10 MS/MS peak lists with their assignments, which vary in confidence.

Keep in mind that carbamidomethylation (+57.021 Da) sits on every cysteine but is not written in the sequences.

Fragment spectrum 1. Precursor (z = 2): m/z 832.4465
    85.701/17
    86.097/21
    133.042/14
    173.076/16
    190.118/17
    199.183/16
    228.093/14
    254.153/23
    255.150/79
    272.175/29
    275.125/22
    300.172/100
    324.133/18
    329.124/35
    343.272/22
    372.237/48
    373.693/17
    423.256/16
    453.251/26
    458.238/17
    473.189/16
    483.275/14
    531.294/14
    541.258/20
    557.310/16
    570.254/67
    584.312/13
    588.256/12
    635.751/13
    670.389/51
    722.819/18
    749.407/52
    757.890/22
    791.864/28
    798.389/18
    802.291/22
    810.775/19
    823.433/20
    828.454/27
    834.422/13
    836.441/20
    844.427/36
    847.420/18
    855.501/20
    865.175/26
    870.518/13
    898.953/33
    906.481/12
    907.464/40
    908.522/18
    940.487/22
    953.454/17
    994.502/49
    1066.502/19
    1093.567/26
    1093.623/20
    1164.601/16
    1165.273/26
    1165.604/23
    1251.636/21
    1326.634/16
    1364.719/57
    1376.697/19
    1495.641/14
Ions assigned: y7 at 749.407; y8 +S at 836.441; y9 +A at 907.464; y10 +S at 994.502; y11 +V at 1093.567; y12 +A at 1164.601; y13 +S at 1251.636; y14 +L at 1364.719; b2 +WL at 300.172; b6 at 670.389; b8 +SA at 828.454; a2 at 272.175; precursor-H2O++ at 823.433; L/I immonium at 86.097; y12 isotope at 1165.604
Candidate peptides:
  WLLSAVSASGTTETLK, 99%
Backbone bonds with an ion: 8 of 15 | Precursor neutral mass: 1662.878 Da

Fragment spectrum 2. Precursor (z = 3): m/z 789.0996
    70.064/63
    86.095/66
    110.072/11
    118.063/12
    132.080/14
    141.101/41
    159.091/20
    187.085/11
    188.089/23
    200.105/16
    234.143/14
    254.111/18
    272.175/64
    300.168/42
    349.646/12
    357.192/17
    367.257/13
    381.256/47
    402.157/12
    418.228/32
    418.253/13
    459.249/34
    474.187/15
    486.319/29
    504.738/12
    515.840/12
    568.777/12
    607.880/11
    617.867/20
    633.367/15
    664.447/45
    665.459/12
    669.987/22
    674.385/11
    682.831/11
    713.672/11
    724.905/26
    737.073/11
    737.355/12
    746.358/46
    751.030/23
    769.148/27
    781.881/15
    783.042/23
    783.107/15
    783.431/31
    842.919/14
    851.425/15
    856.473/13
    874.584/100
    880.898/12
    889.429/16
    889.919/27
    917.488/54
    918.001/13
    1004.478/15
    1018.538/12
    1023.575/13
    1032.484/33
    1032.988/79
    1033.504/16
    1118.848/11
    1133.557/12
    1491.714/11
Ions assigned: y2 +SK at 234.143; y4 +PS at 418.228; y9 at 917.488; y9++ at 459.249; y10 +T at 1018.538; y11 +D at 1133.557; y15 at 1491.714; y15++ at 746.358; y17++ +PL at 851.425; b6 at 664.447; b7++ +P at 381.256; b8 +L at 874.584; b9++ +P at 486.319; b13++ at 674.385; b14++ +T at 724.905; b18++ at 918.001; y15-H2O++ at 737.355; y17-NH3++ at 842.919; precursor-H2O+++ at 783.107; precursor-NH3+++ at 783.431; P immonium at 70.064; L/I immonium at 86.095
Candidate peptides:
  AIRLPLPLPSSSDTPTSTLPSSK, 90%
Backbone bonds with an ion: 10 of 22 | Precursor neutral mass: 2364.277 Da

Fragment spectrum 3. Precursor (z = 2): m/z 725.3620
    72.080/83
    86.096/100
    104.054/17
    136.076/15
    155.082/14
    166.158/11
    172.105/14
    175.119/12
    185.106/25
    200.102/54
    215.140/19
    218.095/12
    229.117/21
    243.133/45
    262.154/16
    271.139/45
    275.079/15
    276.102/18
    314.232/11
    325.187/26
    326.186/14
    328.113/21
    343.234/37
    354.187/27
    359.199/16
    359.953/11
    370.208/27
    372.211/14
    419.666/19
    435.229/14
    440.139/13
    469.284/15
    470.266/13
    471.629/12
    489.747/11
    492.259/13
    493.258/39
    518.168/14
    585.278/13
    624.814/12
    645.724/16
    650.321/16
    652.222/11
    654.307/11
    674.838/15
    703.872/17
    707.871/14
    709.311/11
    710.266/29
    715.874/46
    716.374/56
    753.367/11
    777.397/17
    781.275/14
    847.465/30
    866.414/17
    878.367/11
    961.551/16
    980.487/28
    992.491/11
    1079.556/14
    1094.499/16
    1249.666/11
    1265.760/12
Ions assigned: y1 +R at 175.119; y2 +S at 262.154; y3 +P at 359.199; y5 +YQ at 650.321; y9 at 1094.499; b2 +EI at 243.133; b4 +LN at 470.266; a2 at 215.140; L/I immonium at 86.096; M immonium at 104.054; Y immonium at 136.076
Candidate peptides:
  EILNMAQYQPSR, 98%
Backbone bonds with an ion: 7 of 11 | Precursor neutral mass: 1448.709 Da

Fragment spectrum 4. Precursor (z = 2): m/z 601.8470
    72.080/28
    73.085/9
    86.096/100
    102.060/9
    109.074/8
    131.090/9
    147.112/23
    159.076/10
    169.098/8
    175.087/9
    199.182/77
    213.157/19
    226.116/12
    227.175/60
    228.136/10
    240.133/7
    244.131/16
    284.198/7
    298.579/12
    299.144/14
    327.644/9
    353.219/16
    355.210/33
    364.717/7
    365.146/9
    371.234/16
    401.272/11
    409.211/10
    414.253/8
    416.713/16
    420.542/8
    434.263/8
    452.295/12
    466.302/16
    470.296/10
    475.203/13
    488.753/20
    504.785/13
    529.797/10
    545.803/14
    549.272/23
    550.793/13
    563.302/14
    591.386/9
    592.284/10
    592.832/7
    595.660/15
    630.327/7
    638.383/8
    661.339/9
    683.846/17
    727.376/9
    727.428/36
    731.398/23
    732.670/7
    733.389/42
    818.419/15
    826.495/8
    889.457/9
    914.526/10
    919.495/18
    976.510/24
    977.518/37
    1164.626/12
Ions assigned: y1 +K at 147.112; y4 +ECI at 549.272; y6 +AL at 733.389; y8 +SV at 919.495; y9 +G at 976.510; y9++ at 488.753; b2 +LL at 227.175; b3 +G at 284.198; b4 +S at 371.234; b5 +V at 470.296; b4-H2O at 353.219; b5-H2O at 452.295; a2 at 199.182; precursor-H2O++ at 592.832; int GSV-H2O at 226.116; int GSV at 244.131; V immonium at 72.080; L/I immonium at 86.096
Candidate peptides:
  LLGSVALECIK, 98%
Backbone bonds with an ion: 6 of 10 | Precursor neutral mass: 1201.679 Da

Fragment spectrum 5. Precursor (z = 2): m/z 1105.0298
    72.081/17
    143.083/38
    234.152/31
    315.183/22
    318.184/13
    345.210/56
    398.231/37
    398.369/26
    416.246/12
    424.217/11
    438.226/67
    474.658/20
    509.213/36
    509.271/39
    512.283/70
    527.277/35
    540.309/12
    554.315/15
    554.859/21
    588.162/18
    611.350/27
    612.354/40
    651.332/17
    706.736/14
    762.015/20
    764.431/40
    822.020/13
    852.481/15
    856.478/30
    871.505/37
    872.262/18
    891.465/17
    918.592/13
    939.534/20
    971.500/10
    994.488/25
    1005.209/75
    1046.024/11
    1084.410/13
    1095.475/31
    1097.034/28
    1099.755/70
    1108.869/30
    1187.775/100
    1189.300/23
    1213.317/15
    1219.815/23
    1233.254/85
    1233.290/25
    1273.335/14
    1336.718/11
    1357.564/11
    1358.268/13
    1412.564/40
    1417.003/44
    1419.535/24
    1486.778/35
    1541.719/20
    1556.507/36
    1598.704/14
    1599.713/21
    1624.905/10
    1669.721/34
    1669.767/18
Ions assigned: y12 at 1357.564; y14 +LA at 1541.719; y15 +G at 1598.704; y16 +A at 1669.767; b5 at 540.309; b6 +A at 611.350; b9 +GLA at 852.481; b10 +S at 939.534; b4-NH3 at 424.217; b8-NH3 at 764.431; V immonium at 72.081; y15 isotope at 1599.713
Candidate peptides:
  VNLNVAGLASSITMNTNCDSK, 90%
Backbone bonds with an ion: 5 of 20 | Precursor neutral mass: 2208.045 Da

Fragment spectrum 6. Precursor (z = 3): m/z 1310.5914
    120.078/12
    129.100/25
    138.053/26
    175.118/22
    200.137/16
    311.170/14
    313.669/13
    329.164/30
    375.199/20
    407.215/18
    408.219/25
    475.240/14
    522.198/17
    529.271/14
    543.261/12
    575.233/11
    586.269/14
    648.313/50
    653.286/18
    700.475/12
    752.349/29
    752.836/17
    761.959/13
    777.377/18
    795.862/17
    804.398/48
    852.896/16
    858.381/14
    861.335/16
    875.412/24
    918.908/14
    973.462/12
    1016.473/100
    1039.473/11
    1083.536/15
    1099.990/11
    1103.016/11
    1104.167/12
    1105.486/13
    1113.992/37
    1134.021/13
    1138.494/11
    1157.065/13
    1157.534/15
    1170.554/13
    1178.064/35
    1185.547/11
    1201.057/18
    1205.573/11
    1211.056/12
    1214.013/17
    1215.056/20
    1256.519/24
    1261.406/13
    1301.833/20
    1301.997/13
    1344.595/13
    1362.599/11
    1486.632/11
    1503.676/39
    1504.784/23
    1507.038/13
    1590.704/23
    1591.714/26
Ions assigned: y1 +R at 175.118; y3 +EA at 375.199; y6 +AAM at 648.313; y8 +GV at 804.398; y10 +PD at 1016.473; y14 at 1503.676; y14++ at 752.349; y15 +S at 1590.704; y15++ at 795.862; b4 at 586.269; b8 at 858.381; b17++ at 918.908; b20++ +VYQ at 1113.992; b21++ +I at 1170.554; y20-NH3++ at 1103.016; y22-NH3++ at 1211.056; y30-H2O++ at 1591.714; b11-H2O at 1185.547; b13-NH3 at 1344.595; b20-NH3++ at 1105.486; F immonium at 120.078
Candidate peptides:
  MKYYGSGALMTSAMSEQVYQISPFNEPDGVAAMEAR, 90%
Backbone bonds with an ion: 11 of 35 | Precursor neutral mass: 3928.752 Da

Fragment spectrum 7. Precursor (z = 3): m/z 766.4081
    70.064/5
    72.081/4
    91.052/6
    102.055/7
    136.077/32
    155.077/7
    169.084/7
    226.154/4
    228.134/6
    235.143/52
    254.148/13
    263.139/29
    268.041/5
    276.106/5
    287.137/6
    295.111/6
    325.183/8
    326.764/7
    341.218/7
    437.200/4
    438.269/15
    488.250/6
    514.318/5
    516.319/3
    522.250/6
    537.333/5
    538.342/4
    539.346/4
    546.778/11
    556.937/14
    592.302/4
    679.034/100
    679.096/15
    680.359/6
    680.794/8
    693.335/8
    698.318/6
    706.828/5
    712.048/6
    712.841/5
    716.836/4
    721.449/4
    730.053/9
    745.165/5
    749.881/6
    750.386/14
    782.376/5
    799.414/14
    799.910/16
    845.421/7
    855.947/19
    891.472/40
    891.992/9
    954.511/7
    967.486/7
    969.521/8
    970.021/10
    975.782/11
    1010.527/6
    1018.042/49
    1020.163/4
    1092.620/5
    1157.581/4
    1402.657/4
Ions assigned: y12++ at 693.335; y13++ +L at 749.881; y14++ +V at 799.414; y15++ +L at 855.947; y16++ +A at 891.472; y18++ +GV at 969.521; y19++ +P at 1018.042; y19+++ at 679.034; b2 +YV at 263.139; b18++ at 970.021; a2 at 235.143; int GVA at 228.134; int VPG at 254.148; int GVAL at 341.218; int PGVAL at 438.269; P immonium at 70.064; V immonium at 72.081; E immonium at 102.055; Y immonium at 136.077; y14++ isotope at 799.910
Candidate peptides:
  YVPGVALVLGFSEAHQRNPSR, 90%
Backbone bonds with an ion: 8 of 20 | Precursor neutral mass: 2296.202 Da

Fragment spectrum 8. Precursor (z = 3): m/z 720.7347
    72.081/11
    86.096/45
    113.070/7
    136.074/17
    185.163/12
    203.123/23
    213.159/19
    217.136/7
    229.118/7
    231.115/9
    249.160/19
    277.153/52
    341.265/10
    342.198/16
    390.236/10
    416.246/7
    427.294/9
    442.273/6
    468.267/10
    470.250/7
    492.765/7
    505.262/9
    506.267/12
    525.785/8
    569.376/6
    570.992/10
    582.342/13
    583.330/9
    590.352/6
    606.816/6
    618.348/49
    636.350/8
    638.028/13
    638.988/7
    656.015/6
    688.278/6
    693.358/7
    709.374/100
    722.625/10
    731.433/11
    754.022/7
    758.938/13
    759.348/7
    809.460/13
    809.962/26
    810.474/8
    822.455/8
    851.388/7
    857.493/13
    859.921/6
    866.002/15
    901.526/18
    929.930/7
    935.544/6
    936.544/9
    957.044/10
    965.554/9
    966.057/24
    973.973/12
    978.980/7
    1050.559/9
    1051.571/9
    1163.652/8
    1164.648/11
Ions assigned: y12++ at 758.938; y13++ +T at 809.460; y14++ +I at 866.002; y16++ +QA at 965.554; b2 +MV at 231.115; y14-NH3++ at 857.493; y16-NH3++ at 957.044; a2 at 203.123; V immonium at 72.081; L/I immonium at 86.096
Candidate peptides:
  MVQAITLEIFLNHKIHPR, 90%
Backbone bonds with an ion: 4 of 17 | Precursor neutral mass: 2159.182 Da
Likely co-fragmented peptide: YLLDLLPAAASHR/2 at m/z 720.40, with b2 at 277.153; b3 at 390.236; b4 at 505.262; b5 at 618.348; y7 at 709.374; b6 at 731.433; y8 at 822.455; y9 at 935.544; y10 at 1050.559; y11 at 1163.652

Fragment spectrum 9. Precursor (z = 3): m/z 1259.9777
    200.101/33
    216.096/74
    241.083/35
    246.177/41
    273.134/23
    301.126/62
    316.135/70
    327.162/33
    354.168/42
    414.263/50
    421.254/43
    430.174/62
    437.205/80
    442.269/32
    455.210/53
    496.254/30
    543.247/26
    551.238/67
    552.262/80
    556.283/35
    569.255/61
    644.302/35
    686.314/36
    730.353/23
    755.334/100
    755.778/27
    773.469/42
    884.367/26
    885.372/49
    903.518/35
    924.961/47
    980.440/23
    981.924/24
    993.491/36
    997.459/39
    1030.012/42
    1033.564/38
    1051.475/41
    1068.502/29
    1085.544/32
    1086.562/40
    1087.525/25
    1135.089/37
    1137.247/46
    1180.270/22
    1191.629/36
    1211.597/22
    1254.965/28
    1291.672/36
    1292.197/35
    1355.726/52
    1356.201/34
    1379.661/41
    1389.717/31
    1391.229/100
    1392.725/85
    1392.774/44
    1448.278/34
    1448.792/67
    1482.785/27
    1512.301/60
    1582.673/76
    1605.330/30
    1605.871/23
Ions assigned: y2 +VK at 246.177; y7 at 773.469; y9 +ME at 1033.564; y12 +QEV at 1389.717; y17++ at 924.961; y18++ +H at 993.491; y20++ +AL at 1085.544; y21++ +V at 1135.089; y22++ +L at 1191.629; y24++ +TV at 1291.672; y25++ +Q at 1355.726; y26++ +A at 1391.229; y28++ +EI at 1512.301; y29++ +W at 1605.330; b2 +(pyro)-QE at 241.083; b3 +L at 354.168; b4 +T at 455.210; b5 +N at 569.255; b6 +W at 755.334; b7 +E at 884.367; b8 +I at 997.459; b9 +A at 1068.502; b4-H2O at 437.205; b5-H2O at 551.238; b8-NH3 at 980.440; b9-NH3 at 1051.475; b12-NH3 at 1379.661; b20-NH3++ at 1087.525; int AQ at 200.101; int TN at 216.096; int NW-CO at 273.134; int NW at 301.126; int VALH at 421.254; int NWE at 430.174; int PTQEVM at 686.314
Candidate peptides:
  (pyro)-QELTNWEIAQTVLVALHSSSPTQEVMEEATLIVK, 99%
Backbone bonds with an ion: 18 of 33 | Precursor neutral mass: 3776.911 Da

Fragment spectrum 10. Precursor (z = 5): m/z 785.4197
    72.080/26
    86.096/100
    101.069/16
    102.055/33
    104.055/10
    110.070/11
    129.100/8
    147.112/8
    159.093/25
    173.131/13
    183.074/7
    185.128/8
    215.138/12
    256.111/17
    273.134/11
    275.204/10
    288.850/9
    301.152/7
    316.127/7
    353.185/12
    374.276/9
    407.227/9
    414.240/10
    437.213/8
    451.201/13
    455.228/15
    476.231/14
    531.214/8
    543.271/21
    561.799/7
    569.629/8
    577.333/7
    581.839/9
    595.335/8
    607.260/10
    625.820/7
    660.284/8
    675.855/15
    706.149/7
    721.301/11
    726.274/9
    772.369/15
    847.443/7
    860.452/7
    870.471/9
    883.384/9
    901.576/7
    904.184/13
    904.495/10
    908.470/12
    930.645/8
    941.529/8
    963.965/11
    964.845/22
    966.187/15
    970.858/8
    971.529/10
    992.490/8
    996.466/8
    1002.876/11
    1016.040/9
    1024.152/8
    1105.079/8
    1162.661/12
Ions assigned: y1 +K at 147.112; y2 +K at 275.204; y3 +V at 374.276; y8 at 901.576; y24+++ at 870.471; b6 at 772.369; y20-H2O++ at 1105.079; b3-H2O at 353.185; b7-H2O at 883.384; b8-H2O at 996.466; a1 at 101.069; int AQT at 301.152; V immonium at 72.080; L/I immonium at 86.096; E immonium at 102.055; M immonium at 104.055; H immonium at 110.070; W immonium at 159.093
Candidate peptides:
  QELTNWEIAQTVLVALHSSSPTQEVMEEATLIVKK, 60%
Precursor neutral mass: 3922.062 Da

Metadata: Proteins were subjected to digestion with trypsin. Fragmented by CID.